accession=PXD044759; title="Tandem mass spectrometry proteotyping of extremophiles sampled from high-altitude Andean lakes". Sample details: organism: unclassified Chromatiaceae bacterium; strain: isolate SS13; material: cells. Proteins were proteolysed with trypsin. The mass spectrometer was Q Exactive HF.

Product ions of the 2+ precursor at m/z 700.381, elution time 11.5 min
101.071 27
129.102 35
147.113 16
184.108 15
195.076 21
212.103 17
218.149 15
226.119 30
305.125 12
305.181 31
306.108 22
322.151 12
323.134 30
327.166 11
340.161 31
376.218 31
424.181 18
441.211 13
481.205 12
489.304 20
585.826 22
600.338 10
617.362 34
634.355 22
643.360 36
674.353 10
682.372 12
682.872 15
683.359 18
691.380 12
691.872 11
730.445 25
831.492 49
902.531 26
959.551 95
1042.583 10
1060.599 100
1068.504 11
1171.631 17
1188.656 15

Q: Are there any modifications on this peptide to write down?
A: No, there is none to report.

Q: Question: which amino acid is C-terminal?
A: Lysine, symbol K.

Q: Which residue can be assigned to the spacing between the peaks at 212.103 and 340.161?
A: Difference 128.058, in line with glutamine (Q) (residue mass 128.059).

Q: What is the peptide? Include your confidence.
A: NPQTGATIQIASAK (very high)

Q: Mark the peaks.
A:
y11	1060.599
y10	959.551
y8	831.492
y13++	643.360
y1-H2O	129.102
y6	617.362
b3	340.161
y4	376.218
y3	305.181
b3-NH3	323.134
int PQ	226.119
Q immonium	101.071
y9	902.531
y7	730.445
y12-H2O++	585.826
y13-H2O++	634.355
b2-NH3	195.076
y5	489.304
b4-NH3	424.181
b2	212.103
y12-NH3	1171.631
y1	147.113
a2	184.108
y12	1188.656
y2	218.149
b4	441.211
parent-H2O++	691.380
b3-H2O	322.151
b5-NH3	481.205
parent-NH3++	691.872
int PQT	327.166
y6-NH3	600.338
y11-H2O	1042.583

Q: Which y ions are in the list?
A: y1, y2, y3, y4, y5, y6, y7, y8, y9, y10, y11, y12 and y13.

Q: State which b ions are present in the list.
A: b2, b3 and b4.